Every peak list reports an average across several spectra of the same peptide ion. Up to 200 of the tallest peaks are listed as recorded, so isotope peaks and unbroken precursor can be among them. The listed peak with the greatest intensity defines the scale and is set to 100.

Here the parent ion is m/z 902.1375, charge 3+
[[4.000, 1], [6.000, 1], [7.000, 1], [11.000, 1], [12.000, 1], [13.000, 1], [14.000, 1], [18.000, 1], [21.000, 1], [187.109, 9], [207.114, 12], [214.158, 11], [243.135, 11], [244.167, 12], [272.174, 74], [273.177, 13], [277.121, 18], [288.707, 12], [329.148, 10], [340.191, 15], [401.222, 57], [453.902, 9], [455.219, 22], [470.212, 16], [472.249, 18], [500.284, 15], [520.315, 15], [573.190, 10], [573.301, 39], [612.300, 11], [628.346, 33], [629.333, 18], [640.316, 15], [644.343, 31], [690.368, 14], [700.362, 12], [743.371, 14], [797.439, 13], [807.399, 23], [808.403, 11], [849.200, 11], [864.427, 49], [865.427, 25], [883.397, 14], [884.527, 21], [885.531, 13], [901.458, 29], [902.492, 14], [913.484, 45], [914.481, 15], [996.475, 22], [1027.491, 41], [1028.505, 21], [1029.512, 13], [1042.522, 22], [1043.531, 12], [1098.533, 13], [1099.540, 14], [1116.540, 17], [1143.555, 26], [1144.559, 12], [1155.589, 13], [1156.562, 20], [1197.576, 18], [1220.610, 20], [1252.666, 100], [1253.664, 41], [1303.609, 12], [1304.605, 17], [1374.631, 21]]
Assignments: y3 401.222, y4 500.284, y5 628.346, y6 743.371, y8 913.484, y9 1042.522, y10 1155.589, y11 1252.666, b4 470.212, b6 640.316, b8 883.397, b9 996.475, b10 1143.555, internal PLE 340.191, y8 isotope 914.481, y9 isotope 1043.531, b10 isotope 1144.559, y11 isotope 1253.664
Sequence: PDAWGIDQLFPVLPLEGLDQVPER
Match confidence: 99%
Mods: none; Intensity explained: 37%; Cleavages seen: 13 of 23; Source protein: Biosynthetic arginine decarboxylase (speA, P21170); Organism: Escherichia coli; Order taken from the database: P1-W4, G5-I6, D7-Q8, P11-L13, G17-L18, P22-R24

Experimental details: Sample source (organism): Escherichia coli. The fragmentation method was HCD.